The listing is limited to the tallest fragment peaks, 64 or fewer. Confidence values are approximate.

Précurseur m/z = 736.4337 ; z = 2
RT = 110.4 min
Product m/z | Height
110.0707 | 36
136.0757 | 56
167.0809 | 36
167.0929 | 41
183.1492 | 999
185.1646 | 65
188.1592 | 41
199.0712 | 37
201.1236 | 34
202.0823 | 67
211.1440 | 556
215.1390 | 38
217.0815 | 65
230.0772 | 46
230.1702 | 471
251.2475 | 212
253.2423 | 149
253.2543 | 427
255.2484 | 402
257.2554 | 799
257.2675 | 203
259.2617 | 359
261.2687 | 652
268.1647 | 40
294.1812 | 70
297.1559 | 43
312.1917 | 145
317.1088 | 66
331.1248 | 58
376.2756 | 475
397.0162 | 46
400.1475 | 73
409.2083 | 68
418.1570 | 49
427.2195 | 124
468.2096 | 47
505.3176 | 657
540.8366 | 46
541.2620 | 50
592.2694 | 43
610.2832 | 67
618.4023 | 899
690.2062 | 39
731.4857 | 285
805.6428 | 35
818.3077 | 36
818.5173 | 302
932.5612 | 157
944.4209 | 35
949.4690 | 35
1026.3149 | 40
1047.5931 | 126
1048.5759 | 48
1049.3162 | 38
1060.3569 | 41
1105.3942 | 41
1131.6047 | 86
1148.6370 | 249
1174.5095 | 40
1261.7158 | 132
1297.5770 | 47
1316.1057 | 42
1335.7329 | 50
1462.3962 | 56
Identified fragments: 183.15 = a2 | 199.07 = internal TD-18 | 201.12 = internal SI | 202.08 = internal NS | 211.14 = b2 | 215.14 = internal LT | 217.08 = internal TD | 230.08 = internal DN | 230.17 = tag ion | 294.18 = internal PLT-18 | 312.19 = internal PLT | 317.11 = internal DNS | 331.12 = internal TDN | 376.28 = y1 | 418.16 = internal TDNS | 427.22 = internal PLTD | 505.32 = y2 | 541.26 = internal PLTDN | 618.40 = y3 | 731.49 = y4 | 818.52 = y5 | 932.56 = y6 | 1047.59 = y7 | 1131.60 = y8-17 | 1148.64 = y8 | 1261.72 = y9
Best match: IPLTDNSIIEK[TMT6plex]
Certainty: near certain, 99%
Competing matches: nothing close
Mods: a TMT 6/10/11-plex tag on K11; Formula: C63[13C]4H115N14[15N]O21; Theoretical neutral mass: 1470.8496 Da; Mass error: +2.2 ppm; Backbone bonds with an ion: 9 of 10; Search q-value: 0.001; From protein: Large ribosomal subunit protein uL30 (MGAL_10B033177, A0A8B6E6I0); Location: 175-185; Organism: Mytilus galloprovincialis; Measured neutral mass: 1470.853 Da; Order taken from the database: I1-P2

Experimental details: Source organism: Mytilus galloprovincialis. Cleaved with trypsin. Mass spectrometer used: LTQ Orbitrap Elite.